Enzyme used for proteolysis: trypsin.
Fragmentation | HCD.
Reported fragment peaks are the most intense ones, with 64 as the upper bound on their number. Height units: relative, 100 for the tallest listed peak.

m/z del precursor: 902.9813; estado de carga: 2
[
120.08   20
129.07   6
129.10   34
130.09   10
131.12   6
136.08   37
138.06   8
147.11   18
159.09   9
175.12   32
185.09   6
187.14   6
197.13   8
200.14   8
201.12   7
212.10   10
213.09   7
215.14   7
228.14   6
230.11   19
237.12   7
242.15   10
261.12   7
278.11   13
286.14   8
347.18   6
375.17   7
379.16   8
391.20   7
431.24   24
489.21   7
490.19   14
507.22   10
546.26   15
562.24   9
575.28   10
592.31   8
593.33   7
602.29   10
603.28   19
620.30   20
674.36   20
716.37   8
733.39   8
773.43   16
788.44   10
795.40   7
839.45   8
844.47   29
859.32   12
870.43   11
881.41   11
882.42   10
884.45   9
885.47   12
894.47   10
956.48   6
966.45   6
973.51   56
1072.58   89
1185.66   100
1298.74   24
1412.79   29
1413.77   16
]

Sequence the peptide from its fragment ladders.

A neutral mass of 1803.948 Da follows from the precursor at m/z 902.9813 with charge 2+.

Reading from the C-terminal end, the y series starts at water plus a proton (19.018):
y1 175.12: +156.10 = R
y3 431.24: +256.12 = perhaps Q + Q
y4 546.26: +115.02 = D
y5 674.36: +128.10 = K
y6 773.43: +99.07 = V
y7 844.47: +71.04 = A
y8 973.51: +129.04 = E
y9 1072.58: +99.07 = V
y10 1185.66: +113.08 = L/I
y11 1298.74: +113.08 = L/I
y12 1412.79: +114.05 = N
Delta (MH+ - last y): 392.17 = an open gap

Reading from the N-terminal end, the b series starts at a proton (1.007):
b ion 129.07: +128.06 = possibly Q, or A + G
b ion 230.11: +101.04 = T
b ion 507.22: +277.11 = possibly N + Y
b ion 620.30: +113.08 = L/I
b ion 733.39: +113.09 = L/I

From b 230.11, y 1412.79 and the neutral mass: 163.06 = Y

So far the sequence reads [128.06]TYNLLVEAVKD[256.12]R, with masses in place of the unread parts. Leu and Ile weigh the same, so both are written L.

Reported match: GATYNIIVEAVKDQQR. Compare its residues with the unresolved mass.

The gap of 128.06 is GA, calculated 128.059.
The gap of 256.12 is QQ, calculated 256.117.
Whole peptide: calculated 1803.948 Da, measured 1803.948.

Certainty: almost certain, 99%
Fragment ions:
129.07,b2
136.08,imm(Y)
175.12,y1
200.14,int(NI-28)
212.10,b3-18
228.14,int(NI)
230.11,b3
278.11,int(YN)
375.17,b4-18
379.16,int(TYN)
391.20,int(YNI)
431.24,y3
489.21,b5-18
490.19,b5-17
507.22,b5
546.26,y4
592.31,a6
593.33,y10(2+)
602.29,b6-18
603.28,b6-17
620.30,b6
674.36,y5
716.37,b7-17
733.39,b7
773.43,y6
788.44,y13(2+)
844.47,y7
894.47,p-17(2+)
956.48,y8-17
973.51,y8
1072.58,y9
1185.66,y10
1298.74,y11
1412.79,y12